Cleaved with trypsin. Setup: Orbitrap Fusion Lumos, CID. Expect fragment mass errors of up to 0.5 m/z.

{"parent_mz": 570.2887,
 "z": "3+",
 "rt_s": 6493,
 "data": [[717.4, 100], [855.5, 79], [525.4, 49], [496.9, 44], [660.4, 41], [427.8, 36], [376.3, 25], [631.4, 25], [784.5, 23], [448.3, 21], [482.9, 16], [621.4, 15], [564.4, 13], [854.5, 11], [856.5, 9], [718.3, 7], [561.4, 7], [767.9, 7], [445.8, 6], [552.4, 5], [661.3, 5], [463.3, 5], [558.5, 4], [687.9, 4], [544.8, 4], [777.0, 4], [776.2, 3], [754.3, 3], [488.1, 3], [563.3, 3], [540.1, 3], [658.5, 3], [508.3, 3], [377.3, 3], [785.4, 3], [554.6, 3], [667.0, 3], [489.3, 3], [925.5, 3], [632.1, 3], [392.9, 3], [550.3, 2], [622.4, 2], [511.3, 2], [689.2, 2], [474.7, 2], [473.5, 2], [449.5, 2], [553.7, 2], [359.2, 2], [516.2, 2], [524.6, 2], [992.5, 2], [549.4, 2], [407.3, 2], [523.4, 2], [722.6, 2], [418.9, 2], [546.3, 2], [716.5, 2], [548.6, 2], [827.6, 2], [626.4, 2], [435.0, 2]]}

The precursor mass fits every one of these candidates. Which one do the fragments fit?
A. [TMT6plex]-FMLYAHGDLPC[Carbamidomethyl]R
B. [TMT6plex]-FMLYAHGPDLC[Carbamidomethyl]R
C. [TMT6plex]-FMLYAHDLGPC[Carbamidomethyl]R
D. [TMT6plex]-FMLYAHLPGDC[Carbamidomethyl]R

B
b and y ions matched in the spectrum: 19 for A, 22 for B, 19 for C and 18 for D.

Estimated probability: 99%
Ion assignments: y6 = 717.4, b5 = 855.5, b7++ = 525.4, b6++ = 496.9, y5 = 660.4, y7++ = 427.8, b9++ = 631.4, b4 = 784.5, y3 = 448.3, b3 = 621.4, parent-H2O+++ = 564.4, y7 = 854.5, b5 M+1 = 856.5, y6 M+1 = 718.3, b11++ = 767.9, y5 M+1 = 661.3, y8++ = 463.3, b10++ = 687.9, y9++ = 544.8, y4 = 563.3, b2 = 508.3, b4 M+1 = 785.4, y11++ = 667.0, y8 = 925.5, b3 M+1 = 622.4, y3 M+1 = 449.5, y6++ = 359.2, b6 = 992.5